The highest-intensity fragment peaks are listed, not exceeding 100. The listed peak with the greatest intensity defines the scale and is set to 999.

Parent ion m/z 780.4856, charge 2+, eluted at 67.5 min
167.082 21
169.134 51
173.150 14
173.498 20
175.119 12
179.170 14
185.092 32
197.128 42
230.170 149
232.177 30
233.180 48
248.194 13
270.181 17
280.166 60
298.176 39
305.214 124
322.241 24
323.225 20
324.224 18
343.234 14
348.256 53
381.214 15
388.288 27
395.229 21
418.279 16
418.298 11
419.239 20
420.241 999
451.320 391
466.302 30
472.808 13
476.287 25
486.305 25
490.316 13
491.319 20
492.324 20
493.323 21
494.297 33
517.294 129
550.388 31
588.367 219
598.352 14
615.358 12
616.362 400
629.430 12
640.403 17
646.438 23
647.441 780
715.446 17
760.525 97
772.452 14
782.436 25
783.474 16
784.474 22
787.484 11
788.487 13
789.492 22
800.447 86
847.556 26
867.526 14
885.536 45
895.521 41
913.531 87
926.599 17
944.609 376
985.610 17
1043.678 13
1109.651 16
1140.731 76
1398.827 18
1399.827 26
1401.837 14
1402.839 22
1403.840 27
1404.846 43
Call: (+304.21)-DPVPSLPVK(+304.21)
Conf.: firm, 99%
Molecular formula: C60[13C]14H124N12[15N]4O19; Precursor error: -0.9 ppm; Explained intensity: 81%; Bond coverage: 8 of 8; Stretches of unproven order: none
Explained peaks: b1 (420.241), y3 (647.441), b3 (616.362), y1 (451.320), y6 (944.609), a3 (588.367), b2 (517.294), intact tag (305.214), y4 (760.525), b6 (913.531), b5 (800.447), y8 (1140.731), internal PSL-H2O (280.166), internal PV-CO (169.134), a6 (885.536), internal PV (197.128), b6-H2O (895.521), internal PSL (298.176), internal PVPSL (494.297), internal PS (185.092), y2 (550.388), y5 (847.556), b5-H2O (782.436), internal PS-H2O (167.082), internal PSLP (395.229), y6-H2O (926.599), b8 (1109.651), internal PVPS (381.214), b3-H2O (598.352), a5 (772.452), y7 (1043.678), y6²⁺ (472.808), y3-H2O (629.430)

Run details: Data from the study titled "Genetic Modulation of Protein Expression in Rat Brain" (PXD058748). The sample originates from Rattus norvegicus. Experimental condition: material: whole brain. Proteins were subjected to digestion with trypsin. MS instrument: Orbitrap Fusion | fragmentation: HCD.